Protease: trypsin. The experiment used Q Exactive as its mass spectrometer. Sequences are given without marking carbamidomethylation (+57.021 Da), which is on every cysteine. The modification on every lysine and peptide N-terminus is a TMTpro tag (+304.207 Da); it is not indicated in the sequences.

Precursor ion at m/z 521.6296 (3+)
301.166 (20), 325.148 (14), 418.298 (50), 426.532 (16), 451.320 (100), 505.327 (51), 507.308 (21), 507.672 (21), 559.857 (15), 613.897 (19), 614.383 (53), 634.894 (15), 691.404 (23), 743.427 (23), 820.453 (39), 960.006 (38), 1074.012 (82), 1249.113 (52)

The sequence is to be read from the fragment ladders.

Precursor: m/z 521.6296; charge: 3+; neutral mass: 1561.867 Da.

y series, read from the C-terminus, starting from water plus a proton (19.018):
y1 451.320: +432.302 = K(+304.21)
y2 614.383: +163.063 = Y
y3 743.427: +129.044 = E
From the last y ion to the whole peptide (MH+): 819.45 = an unassigned stretch

Beginning at a proton (1.007), read the b ions from the N-terminus:
b1 418.298: +417.291 = L/I with the terminal +304.21
b2 505.327: +87.029 = S
b3 691.404: +186.077 = W
b4 820.453: +129.049 = E
Spacing between the final b ion and MH+ minus water: 724.41 = an unassigned stretch

It matches ISWEEYK, which is 1561.864 Da by calculation. The steps do not tell L from I, so the letters chosen there are not shown by the ladders.

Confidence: 99%
Marked peaks: 418.298 b1; 451.320 y1; 505.327 b2; 614.383 y2; 691.404 b3; 743.427 y3; 820.453 b4